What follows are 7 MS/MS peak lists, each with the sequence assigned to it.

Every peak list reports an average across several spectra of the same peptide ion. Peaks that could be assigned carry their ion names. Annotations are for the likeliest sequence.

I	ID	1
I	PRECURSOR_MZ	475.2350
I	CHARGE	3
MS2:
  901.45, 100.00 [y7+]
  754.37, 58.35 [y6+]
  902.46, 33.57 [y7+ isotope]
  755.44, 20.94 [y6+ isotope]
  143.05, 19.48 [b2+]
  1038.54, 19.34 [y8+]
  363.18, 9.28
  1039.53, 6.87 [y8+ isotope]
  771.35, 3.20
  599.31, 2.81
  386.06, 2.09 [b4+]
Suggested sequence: AAGWHFGDFFLR (prob. 0.90)
Source protein: Na(+)/H(+) antiporter NhaB (nhaB, P0AFA7)

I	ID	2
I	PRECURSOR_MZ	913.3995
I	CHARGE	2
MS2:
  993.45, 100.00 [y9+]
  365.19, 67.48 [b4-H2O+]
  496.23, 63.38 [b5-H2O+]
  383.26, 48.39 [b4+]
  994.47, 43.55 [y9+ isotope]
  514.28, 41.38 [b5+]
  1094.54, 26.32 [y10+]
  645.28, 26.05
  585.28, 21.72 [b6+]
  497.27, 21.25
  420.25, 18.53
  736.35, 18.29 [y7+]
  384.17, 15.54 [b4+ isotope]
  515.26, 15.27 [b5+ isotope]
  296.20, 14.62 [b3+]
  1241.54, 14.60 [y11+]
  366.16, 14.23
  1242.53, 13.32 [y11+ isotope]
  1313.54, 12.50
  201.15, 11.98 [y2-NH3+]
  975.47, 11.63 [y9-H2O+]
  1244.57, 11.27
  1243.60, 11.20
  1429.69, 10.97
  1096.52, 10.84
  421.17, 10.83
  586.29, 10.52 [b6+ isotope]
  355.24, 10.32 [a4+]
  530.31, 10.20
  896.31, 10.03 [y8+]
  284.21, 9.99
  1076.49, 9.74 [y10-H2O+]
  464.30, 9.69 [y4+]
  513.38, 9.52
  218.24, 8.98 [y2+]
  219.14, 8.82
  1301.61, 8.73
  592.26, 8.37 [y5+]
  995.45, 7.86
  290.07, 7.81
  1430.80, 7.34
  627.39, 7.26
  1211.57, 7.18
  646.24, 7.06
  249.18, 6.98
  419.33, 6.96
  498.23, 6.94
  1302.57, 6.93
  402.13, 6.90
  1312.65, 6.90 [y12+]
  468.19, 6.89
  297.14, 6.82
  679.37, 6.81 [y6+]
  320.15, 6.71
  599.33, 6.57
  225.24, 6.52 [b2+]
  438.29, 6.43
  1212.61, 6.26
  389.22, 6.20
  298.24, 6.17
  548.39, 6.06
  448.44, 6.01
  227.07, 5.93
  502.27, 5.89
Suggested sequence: Q[Gln->pyro-Glu]LASMAFTPC[Carbamidomethyl]GSQDMAK (prob. 0.99)
Source protein: Recombination-associated protein RdgC (rdgC, P36767)

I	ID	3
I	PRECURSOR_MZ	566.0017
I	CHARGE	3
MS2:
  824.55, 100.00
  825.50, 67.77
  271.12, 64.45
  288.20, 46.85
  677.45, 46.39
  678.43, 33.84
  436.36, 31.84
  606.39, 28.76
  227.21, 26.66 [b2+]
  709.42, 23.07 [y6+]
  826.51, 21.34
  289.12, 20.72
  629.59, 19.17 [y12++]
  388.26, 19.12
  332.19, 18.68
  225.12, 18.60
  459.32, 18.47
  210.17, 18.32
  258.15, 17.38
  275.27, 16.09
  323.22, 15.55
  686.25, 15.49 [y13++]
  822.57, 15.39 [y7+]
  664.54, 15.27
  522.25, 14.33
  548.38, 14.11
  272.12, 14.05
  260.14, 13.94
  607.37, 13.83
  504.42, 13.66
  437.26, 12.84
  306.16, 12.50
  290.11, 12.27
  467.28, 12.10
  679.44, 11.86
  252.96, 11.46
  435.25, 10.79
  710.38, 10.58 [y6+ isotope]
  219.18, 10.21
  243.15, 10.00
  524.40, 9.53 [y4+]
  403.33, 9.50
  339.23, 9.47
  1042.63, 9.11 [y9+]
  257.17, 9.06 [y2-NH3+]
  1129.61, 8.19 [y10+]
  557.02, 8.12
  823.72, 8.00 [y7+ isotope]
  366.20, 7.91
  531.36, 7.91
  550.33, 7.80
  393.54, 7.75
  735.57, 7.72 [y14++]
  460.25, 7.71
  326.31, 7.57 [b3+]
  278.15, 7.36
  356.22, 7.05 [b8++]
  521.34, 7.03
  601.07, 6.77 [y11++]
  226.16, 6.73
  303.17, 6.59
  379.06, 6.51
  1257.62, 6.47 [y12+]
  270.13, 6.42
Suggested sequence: ILVLGASGYIGQHLVR (prob. 0.99)
Source protein: Putative NAD(P)-binding protein YbjT (ybjT, P75822)

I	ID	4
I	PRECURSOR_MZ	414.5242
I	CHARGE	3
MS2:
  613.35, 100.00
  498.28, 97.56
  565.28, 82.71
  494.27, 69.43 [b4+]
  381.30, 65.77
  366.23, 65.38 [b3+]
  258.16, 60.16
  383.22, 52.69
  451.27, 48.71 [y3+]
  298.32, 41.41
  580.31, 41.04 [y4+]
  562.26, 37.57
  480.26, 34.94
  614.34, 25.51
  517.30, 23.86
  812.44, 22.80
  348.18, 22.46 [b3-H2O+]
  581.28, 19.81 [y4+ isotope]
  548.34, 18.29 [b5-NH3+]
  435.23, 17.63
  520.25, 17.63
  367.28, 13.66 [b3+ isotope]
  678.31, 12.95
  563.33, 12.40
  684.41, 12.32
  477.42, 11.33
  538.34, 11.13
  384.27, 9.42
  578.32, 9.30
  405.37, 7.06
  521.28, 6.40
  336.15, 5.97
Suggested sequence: LDHQAPEEM[Oxidation]R (prob. 0.99)
Source protein: Xaa-Pro dipeptidase (pepQ, P21165)

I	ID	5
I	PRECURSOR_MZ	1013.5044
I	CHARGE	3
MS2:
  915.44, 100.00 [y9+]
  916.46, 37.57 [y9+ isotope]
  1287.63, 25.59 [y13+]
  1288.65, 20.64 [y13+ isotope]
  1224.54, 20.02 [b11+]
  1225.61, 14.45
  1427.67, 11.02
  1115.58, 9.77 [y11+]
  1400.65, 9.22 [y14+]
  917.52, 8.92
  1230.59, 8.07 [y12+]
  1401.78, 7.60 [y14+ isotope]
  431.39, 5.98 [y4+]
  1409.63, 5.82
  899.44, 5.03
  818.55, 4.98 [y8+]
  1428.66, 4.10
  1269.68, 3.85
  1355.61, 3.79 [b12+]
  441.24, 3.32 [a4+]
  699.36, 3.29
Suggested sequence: LEIIDNPNDAEMAIVLGDSIPNDSALNGK (prob. 0.90)
Source protein: PTS system fructose-specific EIIB'BC component (fruA, P20966)

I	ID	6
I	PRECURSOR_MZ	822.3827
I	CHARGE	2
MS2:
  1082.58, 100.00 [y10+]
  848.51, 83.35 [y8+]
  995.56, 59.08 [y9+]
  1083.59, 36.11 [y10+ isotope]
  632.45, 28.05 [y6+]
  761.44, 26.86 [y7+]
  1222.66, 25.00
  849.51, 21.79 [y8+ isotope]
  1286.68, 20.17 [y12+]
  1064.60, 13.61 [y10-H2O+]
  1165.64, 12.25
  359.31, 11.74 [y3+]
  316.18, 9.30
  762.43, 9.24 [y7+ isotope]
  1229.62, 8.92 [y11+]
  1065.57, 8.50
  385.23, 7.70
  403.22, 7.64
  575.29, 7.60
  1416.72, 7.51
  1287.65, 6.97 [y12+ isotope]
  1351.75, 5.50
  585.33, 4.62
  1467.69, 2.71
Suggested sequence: LDEGM[Oxidation]SFSEATTLAR (prob. 0.99)
Source protein: Bifunctional aspartokinase/homoserine dehydrogenase 1 (thrA, P00561)

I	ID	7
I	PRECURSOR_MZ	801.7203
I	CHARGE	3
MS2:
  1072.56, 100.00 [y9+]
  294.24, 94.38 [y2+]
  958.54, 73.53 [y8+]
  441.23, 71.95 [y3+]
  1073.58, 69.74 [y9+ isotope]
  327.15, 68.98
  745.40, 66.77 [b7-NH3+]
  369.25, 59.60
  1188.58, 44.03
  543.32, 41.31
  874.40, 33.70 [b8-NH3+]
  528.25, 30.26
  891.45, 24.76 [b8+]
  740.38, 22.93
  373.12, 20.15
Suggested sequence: QATISNFENNPDNTTLTTFFK (prob. 0.90)
Source protein: Antitoxin HipB (hipB, P23873)

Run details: Source species: Escherichia coli. Precursor fragmentation: HCD. Fragment masses are of low resolution, good to about 0.5 m/z.